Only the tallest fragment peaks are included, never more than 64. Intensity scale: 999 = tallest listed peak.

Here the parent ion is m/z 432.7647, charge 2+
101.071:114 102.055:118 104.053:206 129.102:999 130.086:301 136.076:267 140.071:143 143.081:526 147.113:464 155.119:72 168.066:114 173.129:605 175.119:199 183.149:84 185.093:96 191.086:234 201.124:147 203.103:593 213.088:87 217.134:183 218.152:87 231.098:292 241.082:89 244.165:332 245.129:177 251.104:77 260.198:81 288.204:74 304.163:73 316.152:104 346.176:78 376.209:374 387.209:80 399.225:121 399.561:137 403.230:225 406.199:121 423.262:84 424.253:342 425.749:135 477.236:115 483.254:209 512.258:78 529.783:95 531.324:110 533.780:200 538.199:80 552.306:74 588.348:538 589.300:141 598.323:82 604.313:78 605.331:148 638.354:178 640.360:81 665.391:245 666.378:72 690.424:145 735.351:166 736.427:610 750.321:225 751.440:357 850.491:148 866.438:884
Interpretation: KAIEYIK
Posterior probability: 85%
Also possible: KALEYIK, 15%
Modifications: none; Chemical formula: C41H69N9O11; Calculated monoisotopic mass: 863.5117 Da; Precursor mass error: +3.7 ppm; Matched intensity: 27%; Bond coverage: 6 of 6; Residues the ladder does not order: none
Fragment ions, assuming the first:
y1-H2O 129.10
y6 736.43
y1 147.11
p-NH3^2 424.25
y1-NH3 130.09
imm Y 136.08
y5 665.39
b5 605.33
imm E 102.06
y3 423.26
y2 260.20
y4 552.31
Likely also present: TETVDYGKVER, 3+, precursor 432.89. Ions: y1 175.12, b2 231.10, y2 304.16, y3 403.23, y4 531.32, y5 588.35, y7 866.44

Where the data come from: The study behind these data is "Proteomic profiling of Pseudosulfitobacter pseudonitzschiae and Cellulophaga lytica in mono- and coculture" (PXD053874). The study's record names Cellulophaga lytica and Pseudosulfitobacter pseudonitzschiae. Sample conditions: material: cells from agar colonies; medium: RMAR agar (1.2% agar). Protease for the digest: trypsin. The instrument was Orbitrap Exploris 480, and the fragmentation method was HCD.